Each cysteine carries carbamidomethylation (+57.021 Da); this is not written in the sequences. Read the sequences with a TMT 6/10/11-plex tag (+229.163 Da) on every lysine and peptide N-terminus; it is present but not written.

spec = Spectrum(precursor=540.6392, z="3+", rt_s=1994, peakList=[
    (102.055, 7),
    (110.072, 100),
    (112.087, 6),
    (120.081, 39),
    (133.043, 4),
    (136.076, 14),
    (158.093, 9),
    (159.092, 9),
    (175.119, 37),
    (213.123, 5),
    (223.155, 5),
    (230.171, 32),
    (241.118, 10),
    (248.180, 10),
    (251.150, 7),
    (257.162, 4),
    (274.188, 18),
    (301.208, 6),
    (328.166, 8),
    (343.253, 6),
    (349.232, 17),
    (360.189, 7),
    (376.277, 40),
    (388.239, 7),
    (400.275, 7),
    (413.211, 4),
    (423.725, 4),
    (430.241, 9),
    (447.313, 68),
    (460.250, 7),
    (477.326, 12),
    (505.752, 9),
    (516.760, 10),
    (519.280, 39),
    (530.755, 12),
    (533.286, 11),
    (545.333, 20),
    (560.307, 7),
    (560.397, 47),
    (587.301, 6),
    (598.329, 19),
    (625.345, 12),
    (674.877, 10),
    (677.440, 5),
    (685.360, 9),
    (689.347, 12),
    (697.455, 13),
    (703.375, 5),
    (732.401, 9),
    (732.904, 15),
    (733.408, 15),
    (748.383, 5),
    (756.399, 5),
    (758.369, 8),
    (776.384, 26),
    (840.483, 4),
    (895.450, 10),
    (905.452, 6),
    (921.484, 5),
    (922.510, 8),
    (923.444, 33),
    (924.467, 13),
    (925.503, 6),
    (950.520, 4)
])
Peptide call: AVCESFHLAK (firm)
Theoretical neutral mass: 1618.8907 Da | Precursor mass error: +3.1 ppm | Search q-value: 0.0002 | Observed mass: 1618.896 Da | Order not shown by the fragments: none
Peak assignments:
102.055  immonium E
110.072  immonium H
120.081  immonium F
133.043  immonium C(cam)
223.155  int HL-CO
230.171  cleaved tag
251.150  int HL
301.208  b1
349.232  y4 2+
376.277  y1
400.275  b2
447.313  y2
530.755  b7 2+
560.307  b3
560.397  y3
587.301  b8 2+
689.347  b4
697.455  y4
748.383  a5
758.369  b5-H2O
776.384  b5
895.450  a6
923.444  b6

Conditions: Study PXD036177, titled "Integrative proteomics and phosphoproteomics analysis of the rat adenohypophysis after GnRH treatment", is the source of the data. Sample source (organism): Rattus norvegicus. Sample conditions: material: adenohypophysis; multiplexed conditions: negative control and GnRH (gonadorelin) treated. Protease for the digest: trypsin. How were the spectra acquired? On Q Exactive HF, using HCD.